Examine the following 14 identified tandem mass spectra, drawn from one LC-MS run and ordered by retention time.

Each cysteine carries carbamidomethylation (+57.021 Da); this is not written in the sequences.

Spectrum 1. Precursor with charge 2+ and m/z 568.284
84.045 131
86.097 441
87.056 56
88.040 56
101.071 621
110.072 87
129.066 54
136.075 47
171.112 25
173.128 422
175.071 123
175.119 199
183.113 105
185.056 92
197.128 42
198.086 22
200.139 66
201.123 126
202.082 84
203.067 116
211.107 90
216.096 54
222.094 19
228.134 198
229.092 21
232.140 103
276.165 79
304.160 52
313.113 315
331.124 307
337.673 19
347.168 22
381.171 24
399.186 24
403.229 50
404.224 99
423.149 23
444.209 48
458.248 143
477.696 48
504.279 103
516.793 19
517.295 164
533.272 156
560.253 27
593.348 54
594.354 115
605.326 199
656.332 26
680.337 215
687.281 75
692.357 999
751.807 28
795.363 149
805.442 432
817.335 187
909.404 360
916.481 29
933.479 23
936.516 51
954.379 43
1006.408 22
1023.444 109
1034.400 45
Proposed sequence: DSQISTTVER
Probability: 99%
Peak annotations:
y6 692.36
Q immonium 101.07
L/I immonium 86.10
y7 805.44
int. IS-28 173.13
b3-18 313.11
b3 331.12
y1 175.12
y5 605.33
y8-18^2 458.25
E-18 immonium 84.05
int. IS 201.12
a2 175.07
b2 203.07
int. IS-18 183.11
y4 504.28
b2-18 185.06
a1 88.04
int. SQ 216.10
y2 304.16
y3 403.23
b4 444.21
y8-17 916.48
int. SQ-18 198.09
y6-18^2 337.67
Apparently also in the isolation window: LNNDFEQTR [z=2] - b2 228.13, y2 276.17, y3 404.22, y4 533.27, y5 680.34, y6 795.36, y7 909.40, y8 1023.44

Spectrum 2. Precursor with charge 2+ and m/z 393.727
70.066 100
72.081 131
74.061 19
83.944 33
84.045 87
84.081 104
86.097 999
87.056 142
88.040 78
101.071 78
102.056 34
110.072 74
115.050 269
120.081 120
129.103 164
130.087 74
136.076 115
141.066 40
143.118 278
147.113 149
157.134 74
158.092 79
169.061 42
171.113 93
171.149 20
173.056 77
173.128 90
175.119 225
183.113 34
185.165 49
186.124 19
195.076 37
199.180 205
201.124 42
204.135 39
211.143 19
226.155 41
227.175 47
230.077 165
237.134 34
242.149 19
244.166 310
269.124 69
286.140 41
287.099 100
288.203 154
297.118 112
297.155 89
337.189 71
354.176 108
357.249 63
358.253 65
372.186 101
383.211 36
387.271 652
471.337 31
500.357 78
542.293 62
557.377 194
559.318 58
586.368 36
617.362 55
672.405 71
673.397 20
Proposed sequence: GGDGIVIR
Probability: 99%
Peak annotations:
L/I immonium 86.10
y3 387.27
int. GI-28 143.12
b2 115.05
y1 175.12
y5 557.38
b3 230.08
y2 288.20
a2 87.06
V immonium 72.08
b4 287.10
int. GI 171.11
y1-17 158.09
D immonium 88.04
y4 500.36
int. GD 173.06
y6 672.41
int. DGI 286.14

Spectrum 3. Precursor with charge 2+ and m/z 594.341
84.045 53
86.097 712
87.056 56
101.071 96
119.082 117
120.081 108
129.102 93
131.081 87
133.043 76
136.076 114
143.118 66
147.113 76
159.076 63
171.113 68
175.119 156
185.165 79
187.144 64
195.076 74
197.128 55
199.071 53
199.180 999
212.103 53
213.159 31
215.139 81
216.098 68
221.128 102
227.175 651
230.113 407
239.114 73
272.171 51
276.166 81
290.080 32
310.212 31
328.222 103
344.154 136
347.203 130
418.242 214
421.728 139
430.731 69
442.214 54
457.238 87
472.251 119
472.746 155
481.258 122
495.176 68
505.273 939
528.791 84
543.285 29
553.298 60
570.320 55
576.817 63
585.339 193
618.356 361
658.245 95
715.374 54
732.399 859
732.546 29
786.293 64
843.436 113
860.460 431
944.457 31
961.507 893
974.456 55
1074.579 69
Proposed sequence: LLTQNISAATR
Probability: 99%
Peak annotations:
a2 199.18
y5 505.27
y9 961.51
y7 732.40
L/I immonium 86.10
b2 227.18
y8 860.46
int. TQ 230.11
y6 618.36
y4 418.24
precursor-18^2 585.34
y1 175.12
y9-17^2 472.75
y8-18^2 421.73
int. TQN 344.15
y3 347.20
y9^2 481.26
y9-18^2 472.25
y8-17 843.44
b3 328.22
Q immonium 101.07
int. SA-28 131.08
int. LTQN 457.24
y10-18^2 528.79
y2 276.17
int. LT 215.14
y8^2 430.73
y10 1074.58
int. LT-28 187.14
int. SA 159.08
b5-17 553.30
N immonium 87.06
b5 570.32
int. LT-18 197.13
y7-17 715.37
Q-17 immonium 84.05
int. TQ-18 212.10
b3-18 310.21

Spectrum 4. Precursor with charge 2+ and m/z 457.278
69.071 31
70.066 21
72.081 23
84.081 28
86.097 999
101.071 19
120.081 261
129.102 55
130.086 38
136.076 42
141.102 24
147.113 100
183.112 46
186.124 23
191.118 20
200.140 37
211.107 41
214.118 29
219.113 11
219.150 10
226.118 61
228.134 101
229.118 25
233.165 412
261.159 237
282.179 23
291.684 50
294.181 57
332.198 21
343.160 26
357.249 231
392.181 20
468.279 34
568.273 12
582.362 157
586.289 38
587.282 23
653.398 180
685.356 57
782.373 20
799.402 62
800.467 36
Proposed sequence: LFAPQPLK
Probability: 99%
Peak annotations:
L/I immonium 86.10
a2 233.17
F immonium 120.08
b2 261.16
y3 357.25
y6 653.40
y5 582.36
y1 147.11
int. PQ 226.12
y1-18 129.10
y5^2 291.68
y1-17 130.09
y7 800.47
y4-17 468.28
K-17 immonium 84.08
b3 332.20
P immonium 70.07
int. FA-28 191.12
Q immonium 101.07
int. FA 219.11

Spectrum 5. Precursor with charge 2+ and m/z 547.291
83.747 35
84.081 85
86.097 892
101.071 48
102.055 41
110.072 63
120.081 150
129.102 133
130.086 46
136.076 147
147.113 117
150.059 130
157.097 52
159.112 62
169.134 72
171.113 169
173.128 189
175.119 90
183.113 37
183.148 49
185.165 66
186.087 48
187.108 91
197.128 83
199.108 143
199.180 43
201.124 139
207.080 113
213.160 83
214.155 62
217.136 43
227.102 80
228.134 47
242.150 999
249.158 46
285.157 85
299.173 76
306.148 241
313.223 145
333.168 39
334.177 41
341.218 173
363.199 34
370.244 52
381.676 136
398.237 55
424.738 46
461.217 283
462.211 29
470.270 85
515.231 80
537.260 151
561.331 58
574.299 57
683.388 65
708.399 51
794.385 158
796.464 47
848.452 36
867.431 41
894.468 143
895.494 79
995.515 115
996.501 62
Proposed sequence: VSIGYLPCGK
Probability: 99%
Peak annotations:
L/I immonium 86.10
y4 461.22
y7 794.39
Y immonium 136.08
y1-18 129.10
y1 147.11
b2 187.11
K-17 immonium 84.08
a2 159.11
y5 574.30
y1-17 130.09
int. IGY 334.18

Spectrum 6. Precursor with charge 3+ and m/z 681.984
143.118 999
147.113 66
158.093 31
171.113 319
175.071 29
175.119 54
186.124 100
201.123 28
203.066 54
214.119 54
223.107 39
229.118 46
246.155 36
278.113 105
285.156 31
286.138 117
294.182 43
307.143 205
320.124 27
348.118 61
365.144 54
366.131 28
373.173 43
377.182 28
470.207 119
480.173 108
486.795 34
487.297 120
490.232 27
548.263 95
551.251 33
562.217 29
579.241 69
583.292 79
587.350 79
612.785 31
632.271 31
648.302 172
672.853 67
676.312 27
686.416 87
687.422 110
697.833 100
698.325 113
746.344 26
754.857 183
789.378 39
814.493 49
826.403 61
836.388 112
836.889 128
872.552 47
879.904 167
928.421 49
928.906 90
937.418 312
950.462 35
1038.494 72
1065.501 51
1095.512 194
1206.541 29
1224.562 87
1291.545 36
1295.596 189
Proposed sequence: GLDSYNVAEGPDKDIYCK
Probability: 99%
Peak annotations:
a2 143.12
b2 171.11
y16^2 937.42
y2 307.14
y9 1095.51
y11 1295.60
y13^2 754.86
y11^2 648.30
y15^2 879.90
y14^2 isotope 836.89
y3 470.21
b3 286.14
y5 698.33
y14^2 836.39
int. DSYN 480.17
int. YN 278.11
y12^2 697.83
int. NV-28 186.12
y9^2 548.26
y16-17^2 928.91
y10 1224.56
y4 583.29
y8 1038.49
y1 147.11
int. DSY-18 348.12
int. DS 203.07
int. NV 214.12
int. SYN 365.14
y16-18^2 928.42
int. LD 229.12
b4 373.17
y10^2 612.79
b6-18 632.27
int. NVA 285.16
int. DS-28 175.07
y10-18 1206.54
int. YNV 377.18
int. LD-28 201.12
int. DSY 366.13
precursor-17^3 676.31
y13-17^2 746.34

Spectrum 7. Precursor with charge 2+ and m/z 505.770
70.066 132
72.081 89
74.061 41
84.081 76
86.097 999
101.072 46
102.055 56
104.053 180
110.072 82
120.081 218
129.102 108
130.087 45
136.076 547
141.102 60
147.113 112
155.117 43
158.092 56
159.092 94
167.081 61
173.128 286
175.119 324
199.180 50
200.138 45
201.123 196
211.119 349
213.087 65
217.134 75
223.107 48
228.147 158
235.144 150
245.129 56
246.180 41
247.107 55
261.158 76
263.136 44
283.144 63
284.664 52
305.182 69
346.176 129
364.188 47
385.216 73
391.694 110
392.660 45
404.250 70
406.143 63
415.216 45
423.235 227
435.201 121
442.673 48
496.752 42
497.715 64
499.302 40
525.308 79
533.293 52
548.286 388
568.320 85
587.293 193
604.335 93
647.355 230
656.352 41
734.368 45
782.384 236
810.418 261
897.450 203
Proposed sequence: LSYVLMER
Probability: 99%
Peak annotations:
L/I immonium 86.10
Y immonium 136.08
y4 548.29
y1 175.12
a2 173.13
y6 810.42
y5 647.36
y7 897.45
b2 201.12
M immonium 104.05
b3-18 346.18
y3 435.20
V immonium 72.08
E immonium 102.06
y1-17 158.09
b3 364.19

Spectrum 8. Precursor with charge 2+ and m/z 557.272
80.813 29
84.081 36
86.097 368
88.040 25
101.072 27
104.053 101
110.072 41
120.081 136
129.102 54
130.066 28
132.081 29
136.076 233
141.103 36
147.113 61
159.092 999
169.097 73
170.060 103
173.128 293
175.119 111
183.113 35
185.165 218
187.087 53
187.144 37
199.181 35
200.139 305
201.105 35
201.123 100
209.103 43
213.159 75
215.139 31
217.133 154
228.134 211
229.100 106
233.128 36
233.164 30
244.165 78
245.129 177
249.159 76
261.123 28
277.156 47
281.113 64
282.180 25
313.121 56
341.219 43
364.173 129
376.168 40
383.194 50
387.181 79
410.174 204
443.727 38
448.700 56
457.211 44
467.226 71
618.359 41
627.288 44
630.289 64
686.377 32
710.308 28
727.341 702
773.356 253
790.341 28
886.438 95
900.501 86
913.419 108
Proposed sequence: SLWPYYER
Probability: 99%
Peak annotations:
W immonium 159.09
y5 727.34
L/I immonium 86.10
a2 173.13
Y immonium 136.08
y5^2 364.17
y1 175.12
y6 913.42
b2 201.12
y3 467.23
y4 630.29
y6-17^2 448.70
y6^2 457.21
int. PY-28 233.13
b2-18 183.11
int. PY 261.12
y5-17 710.31

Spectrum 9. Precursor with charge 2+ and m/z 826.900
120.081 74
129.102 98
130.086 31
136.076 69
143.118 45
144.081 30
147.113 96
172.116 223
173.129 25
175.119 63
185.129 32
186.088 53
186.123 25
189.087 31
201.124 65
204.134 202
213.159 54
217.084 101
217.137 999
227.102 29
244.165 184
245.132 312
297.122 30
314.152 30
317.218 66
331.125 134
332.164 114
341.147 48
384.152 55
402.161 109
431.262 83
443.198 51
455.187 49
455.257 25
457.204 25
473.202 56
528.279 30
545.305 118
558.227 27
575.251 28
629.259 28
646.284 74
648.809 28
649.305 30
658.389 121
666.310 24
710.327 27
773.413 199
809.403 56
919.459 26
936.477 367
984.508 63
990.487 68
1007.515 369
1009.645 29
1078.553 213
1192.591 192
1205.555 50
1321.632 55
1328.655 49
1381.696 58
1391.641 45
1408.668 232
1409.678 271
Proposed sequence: MISENAAYDLNNIGK
Probability: 99%
Peak annotations:
a2 217.14
y9 1007.52
y8 936.48
b2 245.13
y13 isotope 1409.68
y13 1408.67
y10 1078.55
y2 204.13
y7 773.41
y11 1192.59
int. SEN 331.13
y6 658.39
y5 545.31
b3 332.16
int. SENA 402.16
int. SE 217.08
y1-18 129.10
y1 147.11
y4 431.26
b6 646.28
Y immonium 136.08
y9-17 990.49
y3 317.22
int. IS 201.12
y12 1321.63
int. NA 186.09
b4-18 443.20
y13-17 1391.64
y1-17 130.09
int. SE-28 189.09
y5-17 528.28
b3-18 314.15
b6-17 629.26
b5 575.25
b5-17 558.23
y8-17 919.46
int. IS-28 173.13
int. DLNN 457.20
y2-18 186.12

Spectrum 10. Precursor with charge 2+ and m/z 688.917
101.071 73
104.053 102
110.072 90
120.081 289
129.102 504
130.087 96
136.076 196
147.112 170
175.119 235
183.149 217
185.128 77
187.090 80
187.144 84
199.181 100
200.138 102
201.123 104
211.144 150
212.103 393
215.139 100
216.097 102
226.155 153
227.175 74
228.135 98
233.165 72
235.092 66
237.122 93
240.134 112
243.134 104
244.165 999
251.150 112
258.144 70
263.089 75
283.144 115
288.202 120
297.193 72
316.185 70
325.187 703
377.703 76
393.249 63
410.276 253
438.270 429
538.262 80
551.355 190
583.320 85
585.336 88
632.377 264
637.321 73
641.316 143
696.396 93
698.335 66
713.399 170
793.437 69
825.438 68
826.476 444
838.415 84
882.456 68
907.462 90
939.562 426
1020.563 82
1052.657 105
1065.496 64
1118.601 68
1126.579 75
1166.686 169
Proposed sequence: LPNIILQNQVPK
Probability: 99%
Peak annotations:
y2 244.17
b3 325.19
y1-18 129.10
y7 826.48
b4 438.27
y8 939.56
int. PN 212.10
y11^2 632.38
a4 410.28
a2 183.15
b5 551.36
y6 713.40
y1 147.11
y10 1166.69
y2-18 226.16
b2 211.14
int. NI-28 200.14
int. II-28 199.18
int. NI 228.14
y1-17 130.09
y5 585.34
int. II 227.18
Q immonium 101.07
a3 297.19

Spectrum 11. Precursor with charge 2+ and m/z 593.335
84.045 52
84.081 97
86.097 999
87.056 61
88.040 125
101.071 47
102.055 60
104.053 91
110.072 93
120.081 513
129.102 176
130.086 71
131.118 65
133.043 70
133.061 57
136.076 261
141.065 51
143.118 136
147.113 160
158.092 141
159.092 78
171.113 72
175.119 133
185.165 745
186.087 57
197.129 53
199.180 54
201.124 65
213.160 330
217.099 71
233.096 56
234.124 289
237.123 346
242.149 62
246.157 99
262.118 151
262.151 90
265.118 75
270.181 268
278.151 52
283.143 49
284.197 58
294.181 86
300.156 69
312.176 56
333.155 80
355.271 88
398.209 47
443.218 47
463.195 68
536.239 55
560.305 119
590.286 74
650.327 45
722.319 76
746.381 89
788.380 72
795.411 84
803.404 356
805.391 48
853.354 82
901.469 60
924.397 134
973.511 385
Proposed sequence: LVGIGWGENIK
Probability: 99%
Peak annotations:
L/I immonium 86.10
a2 185.17
y9 973.51
y7 803.40
b2 213.16
b3 270.18
y1-18 129.10
y1 147.11
int. GI-28 143.12
y5 560.31
K-17 immonium 84.08
y6 746.38
W immonium 159.09
int. GI 171.11
y1-17 130.09
N immonium 87.06
E immonium 102.06
E-18 immonium 84.05

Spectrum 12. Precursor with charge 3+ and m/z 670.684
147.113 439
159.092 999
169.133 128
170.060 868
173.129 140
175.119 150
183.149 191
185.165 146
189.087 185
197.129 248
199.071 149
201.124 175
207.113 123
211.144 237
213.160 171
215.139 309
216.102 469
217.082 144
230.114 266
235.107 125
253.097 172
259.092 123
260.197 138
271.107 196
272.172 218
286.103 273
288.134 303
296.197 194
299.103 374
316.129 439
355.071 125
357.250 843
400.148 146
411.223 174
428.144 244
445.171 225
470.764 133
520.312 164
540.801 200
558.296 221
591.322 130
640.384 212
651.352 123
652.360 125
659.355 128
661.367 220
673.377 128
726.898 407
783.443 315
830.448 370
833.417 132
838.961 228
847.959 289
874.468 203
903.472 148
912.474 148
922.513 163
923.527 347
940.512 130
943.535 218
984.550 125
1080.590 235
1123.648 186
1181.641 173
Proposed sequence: WEEIGTLTHLYFYPLK
Probability: 99%
Peak annotations:
W immonium 159.09
y3 357.25
y1 147.11
b2 316.13
y12^2 726.90
y6 830.45
y13^2 783.44
int. TL 215.14
a2 288.13
y14^2 847.96
int. TL-18 197.13
int. PL 211.14
y8 1080.59
y14-18^2 838.96
b3 445.17
y7 943.54
y8^2 540.80
int. PL-28 183.15
y9 1181.64
y4 520.31
y15^2 912.47
y15-18^2 903.47
y2 260.20
y9^2 591.32
int. EE 259.09

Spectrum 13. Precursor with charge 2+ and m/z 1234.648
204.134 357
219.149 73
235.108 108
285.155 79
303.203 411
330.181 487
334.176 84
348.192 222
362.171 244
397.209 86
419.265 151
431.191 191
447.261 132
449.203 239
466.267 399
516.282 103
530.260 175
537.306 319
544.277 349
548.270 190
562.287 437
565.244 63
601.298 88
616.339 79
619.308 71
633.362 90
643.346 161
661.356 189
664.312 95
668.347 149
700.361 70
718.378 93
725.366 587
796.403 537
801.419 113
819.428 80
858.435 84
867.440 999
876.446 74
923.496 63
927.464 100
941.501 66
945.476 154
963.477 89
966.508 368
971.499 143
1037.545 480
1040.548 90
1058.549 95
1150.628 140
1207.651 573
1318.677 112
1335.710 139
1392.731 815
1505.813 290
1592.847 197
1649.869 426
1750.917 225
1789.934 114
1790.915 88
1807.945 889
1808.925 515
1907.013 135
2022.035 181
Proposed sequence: LSFVDVGTGSLGQGLAVAAGMAYVGK
Probability: 99%
Peak annotations:
y9 867.44
y20 1807.95
y15 1392.73
y7 725.37
y13 1207.65
y8 796.40
b3-18 330.18
y11 1037.55
b5 562.29
y18 1649.87
y3 303.20
y4 466.27
y10 966.51
y2 204.13
b5-18 544.28
y5 537.31
y16 1505.81
int. FVD 362.17
int. SFVD 449.20
y19 1750.92
b3 348.19
y17 1592.85
b6 661.36
y22 2022.04
b6-18 643.35
b10-18 945.48
a4 419.27
y6 668.35
y12 1150.63
y14 1335.71
y21 1907.01
b4 447.26
y20-18 1789.93
b8-18 801.42
int. SF 235.11
b11-18 1058.55
b7 718.38
a6 633.36
b10 963.48
y20-17 1790.92
b9-18 858.44
int. SFV 334.18
b8 819.43
b9 876.45
b7-18 700.36

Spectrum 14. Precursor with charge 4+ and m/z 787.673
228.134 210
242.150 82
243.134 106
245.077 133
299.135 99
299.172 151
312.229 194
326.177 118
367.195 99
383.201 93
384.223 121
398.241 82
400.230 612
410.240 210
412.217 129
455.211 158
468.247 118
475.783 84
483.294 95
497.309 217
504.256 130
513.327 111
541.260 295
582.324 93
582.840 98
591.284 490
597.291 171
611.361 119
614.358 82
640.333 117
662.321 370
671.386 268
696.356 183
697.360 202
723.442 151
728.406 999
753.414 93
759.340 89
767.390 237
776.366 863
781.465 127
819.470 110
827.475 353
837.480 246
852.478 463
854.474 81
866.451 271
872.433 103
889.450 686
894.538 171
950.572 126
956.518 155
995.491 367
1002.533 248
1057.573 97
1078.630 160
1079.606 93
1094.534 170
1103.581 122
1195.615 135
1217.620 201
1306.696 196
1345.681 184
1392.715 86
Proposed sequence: VIVPSNIEPIDEVLNAVQNTLLNASNNTR
Probability: 90%
Peak annotations:
y7 776.37
y8 889.45
y5 591.28
b8 852.48
y6 662.32
int. PSNIE 541.26
y9 1002.53
y11 1217.62
b12 1306.70
b3 312.23
y12 1345.68
int. EPID 455.21
int. LNA 299.17
b7 723.44
y4 504.26
int. PSNI 412.22
y10 1103.58
int. PSN 299.14
y7-17 759.34
int. VLNA 398.24

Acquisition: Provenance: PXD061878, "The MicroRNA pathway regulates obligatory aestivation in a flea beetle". The sample was taken from Psylliodes chrysocephalus. Recorded for this sample: material: whole body, adult females (pool of 4). Protein digestion was performed with trypsin. Instrument: Q Exactive (fragmentation by HCD).